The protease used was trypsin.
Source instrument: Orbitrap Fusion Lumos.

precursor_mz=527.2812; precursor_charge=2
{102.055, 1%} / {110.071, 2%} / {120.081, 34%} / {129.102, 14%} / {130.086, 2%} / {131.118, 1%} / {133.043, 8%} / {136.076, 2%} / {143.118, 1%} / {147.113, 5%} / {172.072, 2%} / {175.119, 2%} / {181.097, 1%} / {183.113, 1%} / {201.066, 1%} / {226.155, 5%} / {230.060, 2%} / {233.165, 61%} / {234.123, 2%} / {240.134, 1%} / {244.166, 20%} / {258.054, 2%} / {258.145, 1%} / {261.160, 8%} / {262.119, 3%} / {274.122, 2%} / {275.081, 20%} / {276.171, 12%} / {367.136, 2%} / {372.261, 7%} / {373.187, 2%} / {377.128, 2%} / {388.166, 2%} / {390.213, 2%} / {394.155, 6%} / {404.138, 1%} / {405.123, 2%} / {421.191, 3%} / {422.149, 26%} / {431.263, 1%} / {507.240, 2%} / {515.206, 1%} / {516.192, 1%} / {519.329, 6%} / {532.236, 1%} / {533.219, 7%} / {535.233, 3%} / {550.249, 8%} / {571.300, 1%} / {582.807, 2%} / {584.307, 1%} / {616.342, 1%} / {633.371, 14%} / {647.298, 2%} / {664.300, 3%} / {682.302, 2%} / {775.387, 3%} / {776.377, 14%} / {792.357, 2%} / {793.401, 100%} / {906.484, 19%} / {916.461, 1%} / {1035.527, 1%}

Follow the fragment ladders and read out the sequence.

The precursor's neutral mass is 1052.548 Da, given m/z 527.2812 and charge 2+.

Take water plus a proton (19.018) as the start and read the y series from the C-terminus:
y1 147.113: +128.095 = K
y2 244.166: +97.053 = P
y3 372.261: +128.095 = K
y4 519.329: +147.068 = F
y5 633.371: +114.042 = N
y6 793.401: +160.030 = C(+57.02)
y7 906.484: +113.083 = L/I
Subtract the last y ion from the whole peptide (MH+): 147.07 = F

b ions in order from the N-terminus, measured from a proton (1.007):
b2 261.160: +260.153 = perhaps F + L/I (order unknown)
b3 421.191: +160.031 = C(+57.02)
b4 535.233: +114.042 = N
b5 682.302: +147.069 = F
Delta (MH+ - H2O - last b): 353.24 = a gap of unknown composition

Peptide: FIC(+57.02)NFKPK | calculated mass: 1052.548 Da. The masses do not tell L from I, so that choice is not read from the ladders.

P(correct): 0.99
Explained peaks:
ion	m/z
imm(F)	120.081
y1-H2O	129.102
y1-NH3	130.086
imm(C(cam))	133.043
y1	147.113
y2-H2O	226.155
a2	233.165
int. NF-CO	234.123
y2	244.166
b2	261.160
int. NF	262.119
int. IC(+57.02)	274.122
int. C(+57.02)N	275.081
int. FK	276.171
y3	372.261
int. IC(+57.02)N	388.166
int. NFK	390.213
b3	421.191
int. C(+57.02)NF	422.149
a4	507.240
y4	519.329
b4	535.233
y5-NH3	616.342
y5	633.371
b5	682.302
y6-NH3	776.377
y6	793.401
y7	906.484